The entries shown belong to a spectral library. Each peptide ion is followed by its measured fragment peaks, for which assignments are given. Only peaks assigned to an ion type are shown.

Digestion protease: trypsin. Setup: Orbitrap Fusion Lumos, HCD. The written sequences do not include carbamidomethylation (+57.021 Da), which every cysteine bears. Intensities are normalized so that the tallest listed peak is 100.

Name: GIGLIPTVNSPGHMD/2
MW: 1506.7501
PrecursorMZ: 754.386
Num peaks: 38
143.12 25 a2
171.11 20 b2
173.13 3 int(TV-CO)
181.10 4 int(PT-H2O)
183.15 3 int(IP-CO)
199.11 6 int(PT)
201.12 4 int(TV)
211.14 2 int(IP)
228.13 66 b3
269.11 2 int(HM)
284.20 8 int(IGL)
292.14 9 int(PGH)
313.22 68 a4
323.21 2 b4-H2O
341.22 74 b4
379.17 3 int(SPGH)
402.15 12 y3
412.22 3 int(PTVN)
423.18 9 int(PGHM)
426.31 25 a5
454.30 6 b5
459.17 4 y4
499.25 6 int(PTVNS)
527.74 11 y10++
538.21 4 y5-H2O
556.22 71 y5
625.24 3 y6-H2O
643.25 20 y6
739.28 2 y7-H2O
740.27 3 y7-NH3
757.29 14 y7
856.36 11 y8
939.41 4 y9-H2O
957.41 9 y9
1036.45 13 y10-H2O
1037.45 14 y10-NH3
1054.46 100 y10
1167.55 11 y11
Est. probability: 99%